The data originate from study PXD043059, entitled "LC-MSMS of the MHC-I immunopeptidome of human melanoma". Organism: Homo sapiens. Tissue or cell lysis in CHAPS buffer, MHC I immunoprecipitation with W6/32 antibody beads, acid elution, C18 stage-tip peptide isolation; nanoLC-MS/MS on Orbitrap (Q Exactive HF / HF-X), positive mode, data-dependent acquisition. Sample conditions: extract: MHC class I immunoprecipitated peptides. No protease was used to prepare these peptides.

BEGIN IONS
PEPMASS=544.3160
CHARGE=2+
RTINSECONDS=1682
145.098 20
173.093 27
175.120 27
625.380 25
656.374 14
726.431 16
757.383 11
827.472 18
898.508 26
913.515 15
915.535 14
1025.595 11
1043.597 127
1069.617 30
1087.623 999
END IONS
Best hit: TAATTPRITR (0.60)
Annotation:
mz,ion
175.120,y(1) +R
915.535,y(8)
173.093,b(2) +TA
913.515,b(9)
625.380,y(5)-NH3
726.431,y(6)-NH3
827.472,y(7)-NH3
898.508,y(8)-NH3
145.098,a(2)
1087.623,precursor